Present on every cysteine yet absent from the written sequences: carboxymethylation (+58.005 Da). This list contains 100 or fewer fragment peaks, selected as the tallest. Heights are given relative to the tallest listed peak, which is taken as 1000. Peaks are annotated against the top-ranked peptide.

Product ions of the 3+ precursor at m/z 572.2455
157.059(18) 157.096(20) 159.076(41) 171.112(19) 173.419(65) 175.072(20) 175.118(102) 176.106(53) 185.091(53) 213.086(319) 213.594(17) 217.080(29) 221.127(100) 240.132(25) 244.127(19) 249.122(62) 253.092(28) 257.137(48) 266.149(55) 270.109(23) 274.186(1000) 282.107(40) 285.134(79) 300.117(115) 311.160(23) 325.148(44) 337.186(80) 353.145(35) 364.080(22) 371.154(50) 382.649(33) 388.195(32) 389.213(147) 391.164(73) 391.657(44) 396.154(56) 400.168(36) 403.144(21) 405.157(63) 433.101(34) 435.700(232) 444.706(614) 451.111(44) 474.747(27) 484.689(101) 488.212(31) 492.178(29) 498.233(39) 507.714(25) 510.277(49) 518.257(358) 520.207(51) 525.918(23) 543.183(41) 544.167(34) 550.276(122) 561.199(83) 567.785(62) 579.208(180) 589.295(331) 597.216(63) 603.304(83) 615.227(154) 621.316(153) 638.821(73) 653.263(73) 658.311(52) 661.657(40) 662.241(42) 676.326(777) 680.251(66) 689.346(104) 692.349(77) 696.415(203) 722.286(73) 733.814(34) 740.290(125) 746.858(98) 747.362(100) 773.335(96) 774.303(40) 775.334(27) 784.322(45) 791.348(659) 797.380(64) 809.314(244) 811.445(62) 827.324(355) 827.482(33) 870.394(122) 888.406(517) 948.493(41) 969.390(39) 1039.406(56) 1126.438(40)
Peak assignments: int. SS-H2O at 157.059, int. SP-CO at 157.096, int. SA at 159.076, int. SS at 175.072, y(1) at 175.118, int. SP at 185.091, int. PD at 213.086, a(2) at 221.127, b(2) at 249.122, y(2) at 274.186, int. SPD-H2O at 282.107, int. SPD at 300.117, int. CDS at 364.080, int. PDSA at 371.154, y(3) at 389.213, int. TKC at 391.164, int. DSAE at 403.144, b(7)-H2O 2+ at 405.157, y(8)-H2O 2+ at 435.700, y(8) 2+ at 444.706, int. CDSS at 451.111, int. KCDS at 492.178, y(4) at 518.257, b(9) 2+ at 520.207, y(5) at 589.295, int. PDSAED at 615.227, b(5) at 653.263, y(6)-H2O at 658.311, y(6) at 676.326, b(6)-H2O at 722.286, y(13) 2+ at 733.814, b(6) at 740.290, y(7)-H2O at 773.335, y(14)-H2O 2+ at 775.334, y(14) 2+ at 784.322, y(7) at 791.348, b(7)-H2O at 809.314, b(7) at 827.324, y(8)-H2O at 870.394, y(8) at 888.406, b(9) at 1039.406, b(10) at 1126.438
Hits:
1) FTKCDSSPDSAEDVR (firm)
Modifications: only the fixed ones
Theoretical neutral mass: 1713.7152 Da
Error: -0.3 ppm
Share of listed intensity explained: 71%
Backbone bonds with an ion: 12 of 14
Organism: Bos taurus

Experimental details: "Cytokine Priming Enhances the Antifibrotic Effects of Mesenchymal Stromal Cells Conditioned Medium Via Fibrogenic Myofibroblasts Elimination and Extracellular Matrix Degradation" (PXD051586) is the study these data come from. Sample species: Homo sapiens. Sample conditions: strain: adipose-derived mesenchymal stromal cells; material: conditioned medium; treatment: none (resting); extract: proteins retained on 3 kDa filter. The peptides result from digestion with trypsin. For these measurements the instrument was Orbitrap Fusion.